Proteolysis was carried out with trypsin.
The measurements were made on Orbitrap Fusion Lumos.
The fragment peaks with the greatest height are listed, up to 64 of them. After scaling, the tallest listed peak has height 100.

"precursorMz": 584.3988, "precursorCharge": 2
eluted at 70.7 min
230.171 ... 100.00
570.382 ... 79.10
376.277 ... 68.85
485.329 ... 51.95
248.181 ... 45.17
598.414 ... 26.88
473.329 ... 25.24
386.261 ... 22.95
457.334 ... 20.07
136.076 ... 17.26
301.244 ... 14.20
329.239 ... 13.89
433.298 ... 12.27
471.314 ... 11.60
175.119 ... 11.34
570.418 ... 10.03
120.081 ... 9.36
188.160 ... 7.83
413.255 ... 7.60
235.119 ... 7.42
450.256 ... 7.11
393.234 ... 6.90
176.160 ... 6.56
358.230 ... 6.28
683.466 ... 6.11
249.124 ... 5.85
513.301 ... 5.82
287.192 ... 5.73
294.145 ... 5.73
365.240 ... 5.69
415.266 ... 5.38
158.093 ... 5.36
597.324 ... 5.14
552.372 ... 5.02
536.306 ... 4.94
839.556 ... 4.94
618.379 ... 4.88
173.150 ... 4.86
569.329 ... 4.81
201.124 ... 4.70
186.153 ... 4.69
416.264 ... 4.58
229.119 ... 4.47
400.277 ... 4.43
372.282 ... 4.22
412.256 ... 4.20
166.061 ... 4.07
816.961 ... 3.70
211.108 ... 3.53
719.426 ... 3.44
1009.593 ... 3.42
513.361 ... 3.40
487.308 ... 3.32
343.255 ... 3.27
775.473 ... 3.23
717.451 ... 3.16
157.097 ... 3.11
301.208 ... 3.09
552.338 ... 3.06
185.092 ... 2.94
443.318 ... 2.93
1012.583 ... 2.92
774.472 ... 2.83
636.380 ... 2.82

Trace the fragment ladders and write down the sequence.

Precursor m/z 584.3988 at 2+ works out to 1166.783 Da neutral mass.

y ladder as read from the C-terminus, with water plus a proton (19.018) as the base:
y1 376.277: +357.259 = K(+229.16)
y2 473.329: +97.052 = P
y3 570.382: +97.053 = P
y4 683.466: +113.084 = L/I
y 839.556: +156.090 = possibly R, or G + V (order not shown)
Gap from the last y ion to MH+: 328.23 = V with the terminal +229.16

We read the b series from the N-terminus, starting from a proton (1.007):
b1 329.239: +328.232 = V with the terminal +229.16
b2 386.261: +57.022 = G
b3 485.329: +99.068 = V
b4 598.414: +113.085 = L/I
Taking water and the last b ion from MH+ leaves 551.37 = residues left unassigned

The spectrum matches [TMT6plex]-VGVIPPK[TMT6plex], whose calculated mass is 1166.779 Da. Note that the steps do not separate L from I.

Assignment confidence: 0.99
Peak labels:
m/z 157.10: int. GV
m/z 230.17: cleaved tag
m/z 301.24: a1
m/z 329.24: b1
m/z 376.28: y1
m/z 386.26: b2
m/z 457.33: a3
m/z 473.33: y2
m/z 485.33: b3
m/z 552.37: y3-H2O
m/z 570.38: y3
m/z 570.42: a4
m/z 598.41: b4
m/z 683.47: y4
m/z 839.56: y6